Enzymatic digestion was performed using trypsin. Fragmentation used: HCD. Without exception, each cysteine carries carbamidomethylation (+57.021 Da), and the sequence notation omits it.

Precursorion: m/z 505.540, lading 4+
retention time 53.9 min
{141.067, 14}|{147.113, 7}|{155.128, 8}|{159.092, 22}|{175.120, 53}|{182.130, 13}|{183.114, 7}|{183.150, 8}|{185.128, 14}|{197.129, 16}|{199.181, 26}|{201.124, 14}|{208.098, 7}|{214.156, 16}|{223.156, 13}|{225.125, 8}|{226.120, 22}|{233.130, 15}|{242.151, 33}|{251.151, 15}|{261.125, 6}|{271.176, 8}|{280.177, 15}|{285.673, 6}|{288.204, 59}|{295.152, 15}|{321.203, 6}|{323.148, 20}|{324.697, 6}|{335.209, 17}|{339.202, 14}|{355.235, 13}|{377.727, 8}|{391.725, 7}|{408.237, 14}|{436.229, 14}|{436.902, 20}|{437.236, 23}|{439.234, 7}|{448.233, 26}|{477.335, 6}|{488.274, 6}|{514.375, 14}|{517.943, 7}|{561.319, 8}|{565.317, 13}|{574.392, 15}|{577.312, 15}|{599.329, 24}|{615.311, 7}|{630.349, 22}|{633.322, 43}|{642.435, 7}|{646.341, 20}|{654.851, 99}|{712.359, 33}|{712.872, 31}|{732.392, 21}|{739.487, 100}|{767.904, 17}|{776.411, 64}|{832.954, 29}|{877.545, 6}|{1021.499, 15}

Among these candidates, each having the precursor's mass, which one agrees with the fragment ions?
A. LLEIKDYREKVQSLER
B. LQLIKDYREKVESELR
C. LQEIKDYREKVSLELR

It is B, LQLIKDYREKVESELR.

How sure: 99%
Peaks accounted for: y1 175.120, a2 214.156, b2-NH3 225.125, b2 242.151, y2-NH3 271.176, y2 288.204, b3 355.235, y10^3+ 436.902, y10^3+ M+1 437.236, y12^3+ 517.943, internal-YREK 577.312, y5-H2O 615.311, y5 633.322, y10-NH3^2+ 646.341, y10^2+ 654.851, y11^2+ 712.359, y6 732.392, y12-NH3^2+ 767.904, y12^2+ 776.411, y13^2+ 832.954